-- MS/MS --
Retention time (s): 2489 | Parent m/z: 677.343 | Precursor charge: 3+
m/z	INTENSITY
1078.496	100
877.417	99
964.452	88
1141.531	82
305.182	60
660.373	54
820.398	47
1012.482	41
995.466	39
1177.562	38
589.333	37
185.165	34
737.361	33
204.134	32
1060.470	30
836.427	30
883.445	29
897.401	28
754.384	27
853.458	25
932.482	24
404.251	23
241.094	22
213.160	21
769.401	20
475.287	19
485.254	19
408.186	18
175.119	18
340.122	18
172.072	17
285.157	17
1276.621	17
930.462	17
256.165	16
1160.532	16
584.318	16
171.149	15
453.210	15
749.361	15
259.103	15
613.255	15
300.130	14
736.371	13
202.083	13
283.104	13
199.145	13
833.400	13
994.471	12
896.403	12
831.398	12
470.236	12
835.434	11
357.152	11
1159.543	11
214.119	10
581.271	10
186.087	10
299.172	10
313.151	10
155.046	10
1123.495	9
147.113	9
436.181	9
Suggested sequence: GNQGIQGVVVNSGC[+57.0215]ANAVTGK
Est. probability: 99%
Formula: C82H140N28O30S
Bond coverage: 17 of 20
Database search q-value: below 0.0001
Protein match: Arginine biosynthesis bifunctional protein ArgJ, mitochondrial (SMACR_03990, A0A8S8ZZZ4)
Protein's organism: Sordaria macrospora
Measured neutral mass: 2029.007 Da
Order taken from the database: G1-N2, Q6-V8
Peak annotations:
1078.496 y11
877.417 y9
964.452 y10
305.182 y3
660.373 y7
820.398 y8
1177.562 y12
589.333 y6
737.361 b8-NH3
204.134 y2
836.427 b9-NH3
754.384 b8
853.458 b9
404.251 y4
241.094 int NSG-H2O
475.287 y5
340.122 b4-NH3
172.072 b2
285.157 int QGV
1276.621 y13
256.165 int GVV
1160.532 y12-NH3
171.149 int VV-CO
453.210 b5-NH3
259.103 int NSG
300.130 b3
736.371 b8-H2O
202.083 int NS
283.104 b3-NH3
199.145 int VV
470.236 b5
835.434 b9-H2O
357.152 b4
1159.543 y12-H2O
214.119 int VN
581.271 b6-NH3
186.087 int QG
299.172 int QGI
155.046 b2-NH3
147.113 y1
Looks chimeric with: VLEENGQVYFR, charge 2, m/z 677.34; its peaks: y1 175.119, b2 213.160, y3 485.254, y4 584.318, y6 769.401, y7 883.445, y8 1012.482, y9 1141.531

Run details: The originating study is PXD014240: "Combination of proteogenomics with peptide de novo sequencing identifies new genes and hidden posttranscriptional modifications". Organism of origin: Sordaria macrospora. Experimental condition: strain: R19027 (wild type); genotype: wild type; genome: PRJNA391581; material: mycelium; time: 7 days; medium: BMM liquid medium; method: trypsin digestion, pH 8. Proteolysis was carried out with trypsin.